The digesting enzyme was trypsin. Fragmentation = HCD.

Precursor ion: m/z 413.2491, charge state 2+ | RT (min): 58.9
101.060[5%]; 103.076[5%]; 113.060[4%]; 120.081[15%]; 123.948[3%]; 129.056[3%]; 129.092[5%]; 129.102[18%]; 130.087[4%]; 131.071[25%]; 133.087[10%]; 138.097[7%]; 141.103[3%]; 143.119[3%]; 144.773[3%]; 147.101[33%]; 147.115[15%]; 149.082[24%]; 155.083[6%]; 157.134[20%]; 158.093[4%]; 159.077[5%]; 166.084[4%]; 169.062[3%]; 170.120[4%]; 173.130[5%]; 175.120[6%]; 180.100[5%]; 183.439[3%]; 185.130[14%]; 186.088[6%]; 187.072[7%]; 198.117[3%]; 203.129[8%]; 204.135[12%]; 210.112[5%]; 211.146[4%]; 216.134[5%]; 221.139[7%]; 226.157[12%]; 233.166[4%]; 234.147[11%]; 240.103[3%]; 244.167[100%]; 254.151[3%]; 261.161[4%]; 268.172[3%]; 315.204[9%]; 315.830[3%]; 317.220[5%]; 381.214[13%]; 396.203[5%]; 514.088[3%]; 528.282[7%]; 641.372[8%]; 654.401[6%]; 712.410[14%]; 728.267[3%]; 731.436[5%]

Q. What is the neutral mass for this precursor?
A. 824.484 Da, found by subtracting 1.00728 from the m/z and multiplying the difference by 2.

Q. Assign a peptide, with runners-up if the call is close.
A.
* LALFFSK | very strong, 99%

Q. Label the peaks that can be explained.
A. y(1) (147.115) | y(2) (234.147) | y(3) (381.214) | y(4) (528.282) | y(5) (641.372) | y(6) (712.410) | b(2) (185.130) | y(1)-H2O (129.102) | y(1)-NH3 (130.087) | y(2)-H2O (216.134) | a(2) (157.134) | immonium F (120.081)

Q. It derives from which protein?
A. 2-oxoglutarate dehydrogenase, mitochondrial (KGD1, P20967), residues 845 to 851.